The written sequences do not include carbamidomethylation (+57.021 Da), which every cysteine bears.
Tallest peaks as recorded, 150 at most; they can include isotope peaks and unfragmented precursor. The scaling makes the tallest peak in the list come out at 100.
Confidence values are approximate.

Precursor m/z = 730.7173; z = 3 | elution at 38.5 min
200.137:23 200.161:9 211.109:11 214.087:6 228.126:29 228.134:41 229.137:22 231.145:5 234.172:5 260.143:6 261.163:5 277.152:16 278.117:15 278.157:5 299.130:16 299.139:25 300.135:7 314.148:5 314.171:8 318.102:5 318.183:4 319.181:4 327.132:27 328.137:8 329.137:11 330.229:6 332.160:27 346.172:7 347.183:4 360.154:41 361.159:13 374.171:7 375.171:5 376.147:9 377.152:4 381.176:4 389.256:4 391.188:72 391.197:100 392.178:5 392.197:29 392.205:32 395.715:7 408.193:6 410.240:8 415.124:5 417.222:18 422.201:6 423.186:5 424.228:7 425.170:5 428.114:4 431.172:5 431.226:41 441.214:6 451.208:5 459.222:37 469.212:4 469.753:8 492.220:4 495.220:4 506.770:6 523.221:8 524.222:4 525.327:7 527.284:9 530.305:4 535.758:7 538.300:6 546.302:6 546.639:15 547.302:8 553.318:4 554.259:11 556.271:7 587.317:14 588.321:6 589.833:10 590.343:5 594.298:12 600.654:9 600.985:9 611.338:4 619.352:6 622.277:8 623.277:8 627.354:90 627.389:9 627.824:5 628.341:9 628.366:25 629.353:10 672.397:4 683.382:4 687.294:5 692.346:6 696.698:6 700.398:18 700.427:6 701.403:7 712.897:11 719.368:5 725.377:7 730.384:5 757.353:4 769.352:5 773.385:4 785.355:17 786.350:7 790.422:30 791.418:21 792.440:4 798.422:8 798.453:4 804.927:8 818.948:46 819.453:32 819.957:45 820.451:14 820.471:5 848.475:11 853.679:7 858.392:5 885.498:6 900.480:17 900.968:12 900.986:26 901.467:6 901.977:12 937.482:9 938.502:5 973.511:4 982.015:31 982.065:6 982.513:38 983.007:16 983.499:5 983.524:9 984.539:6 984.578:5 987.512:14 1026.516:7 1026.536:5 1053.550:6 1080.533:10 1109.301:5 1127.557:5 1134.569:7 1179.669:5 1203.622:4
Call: NIYYPDFVKLFYPLNQR (prob. 99%)
PTMs: none
Intensity explained: 46%
Cleavages seen: 10 of 16
Source protein: photosystem I (psaB, D9IXI4)
Residues: 881-897
Neutral mass: 2189.130 Da
Fragment annotation: y3 417.222, y4 530.305, y5 627.354, y6 790.422, y6^2 395.715, y7 937.482, y9^2 589.833, y11^2 712.897, y13^2 818.948, y14^2 900.480, y14^3 600.654, y15^2 982.015, b2 228.134, b3 391.197, b4 554.259, y6-17 773.385, y15-17^2 973.511, b2-17 211.109, b3-17 374.171, b11-17^2 692.346, a2 200.137, int PDF 360.154, int YPD 376.147, int KLF 389.256, int FYP 408.193, int PDFV 459.222, int YPDF 523.221, int PDFVK 587.317, int PDFVKL 700.398, int PDF M+1 361.159, int YPD M+1 377.152, b3 M+1 392.197, int YPDF M+1 524.222, int PDFVK M+1 588.321, y14^3 M+1 600.985, int PDFVKL M+1 701.403, y13^2 M+1 819.453, y13^2 M+2 819.957, y14^2 M+1 900.986, y15^2 M+1 982.513, y15^2 M+2 983.007

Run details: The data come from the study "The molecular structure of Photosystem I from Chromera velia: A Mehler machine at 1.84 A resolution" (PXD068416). The sample was obtained from Chromera velia. Experimental condition: extract: in-gel tryptic digest. Enzyme used for proteolysis: trypsin. The mass spectrometer used for acquisition was timsTOF SCP.